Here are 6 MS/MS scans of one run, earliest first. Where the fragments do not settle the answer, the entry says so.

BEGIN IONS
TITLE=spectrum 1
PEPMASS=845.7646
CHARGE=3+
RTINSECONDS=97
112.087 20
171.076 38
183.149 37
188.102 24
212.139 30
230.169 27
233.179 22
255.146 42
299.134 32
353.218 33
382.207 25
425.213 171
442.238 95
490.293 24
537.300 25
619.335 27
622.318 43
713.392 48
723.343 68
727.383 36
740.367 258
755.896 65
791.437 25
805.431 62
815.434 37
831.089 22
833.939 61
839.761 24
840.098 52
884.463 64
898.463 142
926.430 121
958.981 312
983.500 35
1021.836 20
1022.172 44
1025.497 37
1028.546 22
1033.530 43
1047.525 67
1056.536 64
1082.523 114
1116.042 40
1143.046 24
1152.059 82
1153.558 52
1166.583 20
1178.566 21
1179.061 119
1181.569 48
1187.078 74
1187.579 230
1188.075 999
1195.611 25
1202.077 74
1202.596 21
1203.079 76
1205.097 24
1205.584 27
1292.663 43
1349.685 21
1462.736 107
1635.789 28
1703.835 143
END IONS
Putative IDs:
1. (+304.21)-GQEGRP(+15.99)GAP(+15.99)GPIGVGEP(+15.99)GQP(+15.99)GPR (70%)
Assigned peaks:
mz,ion
112.087,immonium R-NH3
171.076,internal P(+15.99)G
255.146,y(2)-NH3
299.134,internal P(+15.99)GQ
425.213,y(4)-NH3
442.238,y(4)
490.293,b(2)
537.300,internal P(+15.99)GPIGV
619.335,b(3)
622.318,b(10)²⁺
723.343,y(7)-NH3
727.383,b(12)²⁺
740.367,y(7)
755.896,b(13)²⁺
805.431,b(14)²⁺
815.434,b(5)-NH3
833.939,b(15)²⁺
839.761,prec-H2O³⁺
840.098,prec-NH3³⁺
898.463,b(16)²⁺
926.430,y(9)
958.981,y(20)²⁺
983.500,b(18)²⁺
1025.497,y(10)
1047.525,b(19)²⁺
1056.536,b(8)-NH3
1082.523,y(11)
1178.566,y(12)-NH3
1195.611,y(12)
1292.663,y(13)
1349.685,y(14)
1462.736,y(15)
1703.835,y(18)

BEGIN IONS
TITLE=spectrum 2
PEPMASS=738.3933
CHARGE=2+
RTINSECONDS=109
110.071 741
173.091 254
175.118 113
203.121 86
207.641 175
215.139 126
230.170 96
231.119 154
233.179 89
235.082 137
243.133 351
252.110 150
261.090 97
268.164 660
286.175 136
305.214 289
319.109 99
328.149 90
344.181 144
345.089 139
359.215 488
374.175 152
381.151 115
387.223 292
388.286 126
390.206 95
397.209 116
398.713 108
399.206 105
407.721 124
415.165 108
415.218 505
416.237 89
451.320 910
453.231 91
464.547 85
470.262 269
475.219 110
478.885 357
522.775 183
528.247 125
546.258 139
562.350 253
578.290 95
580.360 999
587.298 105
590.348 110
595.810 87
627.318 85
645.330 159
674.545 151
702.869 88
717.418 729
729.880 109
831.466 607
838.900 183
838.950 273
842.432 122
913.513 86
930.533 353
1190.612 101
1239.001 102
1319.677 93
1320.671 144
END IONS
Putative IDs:
1. ATLEMVNHEK(+304.21) (99%)
Chemical formula: C57[13C]7H107N15[15N]2O20S
Theoretical neutral mass: 1474.7775 Da
Error: -3.7 ppm
Source protein: Neurofilament medium polypeptide (NEFM, P07197)
Species: Homo sapiens
Assigned peaks:
mz,ion
110.071,immonium H
173.091,b(2)
215.139,internal TL
243.133,internal LE
252.110,internal NH
261.090,internal EM
268.164,b(3)-H2O
286.175,b(3)
305.214,tag ion
344.181,internal TLE
374.175,internal LEM
381.151,internal NHE
387.223,a(4)
397.209,b(4)-H2O
415.218,b(4)
451.320,y(1)
475.219,internal TLEM
522.775,y(6)-NH3²⁺
528.247,b(5)-H2O
546.258,b(5)
562.350,y(2)-H2O
580.360,y(2)
587.298,y(7)-NH3²⁺
595.810,y(7)²⁺
627.318,b(6)-H2O
645.330,b(6)
702.869,y(9)²⁺
717.418,y(3)
729.880,prec-NH3²⁺
831.466,y(4)
913.513,y(5)-NH3
930.533,y(5)
1190.612,y(7)

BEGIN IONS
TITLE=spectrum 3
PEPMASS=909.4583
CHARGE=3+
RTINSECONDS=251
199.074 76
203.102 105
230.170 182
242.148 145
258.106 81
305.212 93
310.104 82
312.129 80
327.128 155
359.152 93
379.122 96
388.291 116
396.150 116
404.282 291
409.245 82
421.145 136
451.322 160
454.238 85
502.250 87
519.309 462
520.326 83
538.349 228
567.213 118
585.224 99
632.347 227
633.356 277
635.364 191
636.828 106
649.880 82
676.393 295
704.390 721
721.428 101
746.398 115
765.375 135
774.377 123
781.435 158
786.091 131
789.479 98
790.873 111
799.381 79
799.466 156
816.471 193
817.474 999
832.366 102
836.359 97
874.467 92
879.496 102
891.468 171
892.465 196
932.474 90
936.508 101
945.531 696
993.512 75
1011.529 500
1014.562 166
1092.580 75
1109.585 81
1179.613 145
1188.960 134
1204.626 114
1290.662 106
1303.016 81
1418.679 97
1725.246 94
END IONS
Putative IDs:
1. (+304.21)-VDNALQSGNSQESVTEQD(-18.01)SK(+304.21) (75%)
2. (+304.21)-VDNALQSGNSQESVTE(-18.01)QDSK(+304.21) (10%)
The peaks do not settle the modification site.
Assigned peaks, taking the likeliest candidate:
mz,ion
242.148,internal LQ
258.106,internal QE
305.212,tag ion
404.282,b(1)
451.322,y(1)
519.309,b(2)
538.349,y(2)
633.356,b(3)
635.364,y(3)
676.393,a(4)
704.390,b(4)
746.398,y(4)-NH3
789.479,a(5)
799.466,b(5)-H2O
817.474,b(5)
874.467,y(5)-H2O
892.465,y(5)
945.531,b(6)
993.512,y(6)
1014.562,b(7)-H2O
1092.580,y(7)
1179.613,y(8)
1290.662,b(10)

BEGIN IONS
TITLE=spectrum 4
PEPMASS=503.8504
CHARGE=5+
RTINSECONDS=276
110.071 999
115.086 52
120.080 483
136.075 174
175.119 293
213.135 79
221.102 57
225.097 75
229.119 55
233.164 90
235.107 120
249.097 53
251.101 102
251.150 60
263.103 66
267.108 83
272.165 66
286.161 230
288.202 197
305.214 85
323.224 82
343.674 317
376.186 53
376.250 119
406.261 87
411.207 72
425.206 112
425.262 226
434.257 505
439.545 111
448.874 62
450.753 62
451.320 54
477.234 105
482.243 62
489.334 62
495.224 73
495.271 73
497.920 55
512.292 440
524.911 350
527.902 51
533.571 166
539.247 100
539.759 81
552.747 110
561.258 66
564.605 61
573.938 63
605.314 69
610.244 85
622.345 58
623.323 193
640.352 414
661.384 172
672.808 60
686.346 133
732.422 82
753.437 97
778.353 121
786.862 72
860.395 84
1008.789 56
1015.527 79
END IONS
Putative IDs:
1. (+304.21)-EHDYR(+0.98)DEHLDFIQSHLR (90%)
Chemical formula: C104[13C]7H164N30[15N]2O35
Theoretical neutral mass: 2514.2212 Da
Error: -2.2 ppm
Source protein: Cytoplasmic dynein 1 light intermediate chain 2 (DYNC1LI2, O43237)
Species: Homo sapiens
Assigned peaks:
mz,ion
110.071,immonium H
120.080,immonium F
136.075,immonium Y
175.119,y(1)
213.135,y(3)²⁺
225.097,internal SH
229.119,internal LD
235.107,internal DF-CO
249.097,internal EH-H2O
251.150,internal HL
263.103,internal DF
267.108,internal EH
286.161,b(2)²⁺
288.202,y(2)
305.214,tag ion
343.674,b(3)²⁺
376.186,internal LDF
406.261,a(1)
425.206,b(4)²⁺
425.262,y(3)
434.257,b(1)
450.753,y(7)²⁺
495.271,y(4)-NH3
512.292,y(4)
539.247,b(10)³⁺
552.747,b(6)-NH3²⁺
561.258,b(6)²⁺
622.345,y(5)-H2O
623.323,y(5)-NH3
640.352,y(5)
686.346,b(3)
753.437,y(6)
1015.527,y(8)

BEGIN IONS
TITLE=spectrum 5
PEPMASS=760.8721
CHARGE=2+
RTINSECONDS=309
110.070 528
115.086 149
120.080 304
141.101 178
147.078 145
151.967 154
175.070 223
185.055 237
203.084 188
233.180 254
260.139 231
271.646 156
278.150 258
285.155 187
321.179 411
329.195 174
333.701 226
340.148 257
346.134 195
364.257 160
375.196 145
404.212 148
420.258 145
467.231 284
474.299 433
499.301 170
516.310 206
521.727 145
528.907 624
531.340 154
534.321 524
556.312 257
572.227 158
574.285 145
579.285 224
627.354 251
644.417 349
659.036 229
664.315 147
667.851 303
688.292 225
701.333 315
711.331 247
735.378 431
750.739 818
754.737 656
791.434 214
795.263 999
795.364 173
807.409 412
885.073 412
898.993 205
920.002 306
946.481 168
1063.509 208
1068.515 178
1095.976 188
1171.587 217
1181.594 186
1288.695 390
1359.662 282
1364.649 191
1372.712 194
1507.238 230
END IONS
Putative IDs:
1. (+304.21)-TQTGDSSSISSF (55%)
Assigned peaks:
mz,ion
120.080,immonium F
340.148,y(3)
516.310,b(2)-H2O
534.321,b(2)
807.409,b(5)
1068.515,b(8)
1181.594,b(9)

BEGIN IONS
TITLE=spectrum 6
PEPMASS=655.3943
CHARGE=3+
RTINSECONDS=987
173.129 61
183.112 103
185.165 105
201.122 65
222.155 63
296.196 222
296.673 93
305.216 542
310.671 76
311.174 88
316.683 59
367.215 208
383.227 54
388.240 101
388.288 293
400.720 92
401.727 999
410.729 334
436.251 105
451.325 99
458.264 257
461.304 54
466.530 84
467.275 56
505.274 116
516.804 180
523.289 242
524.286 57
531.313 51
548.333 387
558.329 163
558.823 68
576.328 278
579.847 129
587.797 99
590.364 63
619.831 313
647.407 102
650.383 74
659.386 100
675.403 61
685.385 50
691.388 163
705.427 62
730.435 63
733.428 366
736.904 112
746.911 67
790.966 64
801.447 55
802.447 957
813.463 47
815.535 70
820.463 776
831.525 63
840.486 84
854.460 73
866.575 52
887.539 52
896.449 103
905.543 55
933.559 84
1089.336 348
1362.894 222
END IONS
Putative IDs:
1. (+304.21)-MSPLSIVTALVD(-18.01)K(+304.21) (90%)
Chemical formula: C77[13C]14H156N16[15N]4O24S
Theoretical neutral mass: 1963.1673 Da
Error: -3.2 ppm
Source protein: Acyl-coenzyme A thioesterase 9, mitochondrial (ACOT9, Q9Y305)
Species: Homo sapiens
Assigned peaks:
mz,ion
305.216,tag ion
436.251,b(1)
451.325,y(1)
505.274,b(2)-H2O
523.289,b(2)
531.313,y(2)-NH3
548.333,y(2)
647.407,y(3)
705.427,a(4)
733.428,b(4)
802.447,b(5)-H2O
820.463,b(5)
831.525,y(5)

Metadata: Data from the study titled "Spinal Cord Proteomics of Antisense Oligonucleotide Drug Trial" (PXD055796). Origin (species): Homo sapiens. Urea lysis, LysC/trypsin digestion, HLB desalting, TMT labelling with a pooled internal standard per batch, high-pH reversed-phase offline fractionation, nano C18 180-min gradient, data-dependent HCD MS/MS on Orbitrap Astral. Proteolysis was carried out with trypsin. Spectra were recorded on Orbitrap Astral using HCD fragmentation.